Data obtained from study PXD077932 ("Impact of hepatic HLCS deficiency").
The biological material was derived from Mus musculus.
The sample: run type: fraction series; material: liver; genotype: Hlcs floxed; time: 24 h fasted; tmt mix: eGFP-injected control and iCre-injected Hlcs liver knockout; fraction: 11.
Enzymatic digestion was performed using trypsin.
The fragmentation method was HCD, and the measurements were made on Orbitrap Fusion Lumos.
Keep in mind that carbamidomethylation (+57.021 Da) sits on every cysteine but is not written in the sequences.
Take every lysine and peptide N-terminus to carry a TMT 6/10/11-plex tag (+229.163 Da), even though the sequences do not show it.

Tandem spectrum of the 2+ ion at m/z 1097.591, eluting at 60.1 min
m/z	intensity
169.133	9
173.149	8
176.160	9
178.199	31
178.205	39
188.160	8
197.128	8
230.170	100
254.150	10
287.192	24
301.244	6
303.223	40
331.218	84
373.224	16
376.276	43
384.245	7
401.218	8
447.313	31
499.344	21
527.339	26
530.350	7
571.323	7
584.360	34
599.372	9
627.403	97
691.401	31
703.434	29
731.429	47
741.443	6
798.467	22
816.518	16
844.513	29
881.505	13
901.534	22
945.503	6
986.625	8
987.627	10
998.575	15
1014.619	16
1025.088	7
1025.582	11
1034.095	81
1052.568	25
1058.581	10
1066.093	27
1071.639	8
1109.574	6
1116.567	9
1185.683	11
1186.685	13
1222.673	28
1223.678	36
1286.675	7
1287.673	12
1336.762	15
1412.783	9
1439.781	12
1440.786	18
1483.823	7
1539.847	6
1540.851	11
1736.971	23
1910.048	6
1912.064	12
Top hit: TPVGFIGLGNM[Oxidation]GNPM[Oxidation]AK [99%]
Explained intensity: 61%
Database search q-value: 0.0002
Protein: 3-hydroxyisobutyrate dehydrogenase, mitochondrial (Hibadh, Q99L13)
Protein's organism: Mus musculus
Precursor neutral mass: 2193.167 Da
Order not shown by the fragments: P2-V3, M11-N13, P14-M15
Labelled peaks:
- 230.170: tag ion
- 254.150: internal PVG
- 303.223: a1
- 331.218: b1
- 376.276: y1
- 401.218: internal PVGF
- 447.313: y2
- 499.344: a3
- 527.339: b3
- 530.350: y3-CH4SO
- 571.323: internal PVGFIG
- 584.360: b4
- 627.403: y4-CH4SO
- 691.401: y4
- 703.434: a5
- 731.429: b5
- 741.443: y5-CH4SO
- 798.467: y6-CH4SO
- 816.518: a6
- 844.513: b6
- 901.534: b7
- 945.503: y7-CH4SO
- 986.625: a8
- 987.627: a8 isotope
- 1014.619: b8
- 1071.639: b9
- 1116.567: y9-CH4SO
- 1185.683: b10
- 1186.685: b10 isotope
- 1286.675: y11-CH4SO
- 1439.781: b13-CH4SO
- 1440.786: b13-CH4SO isotope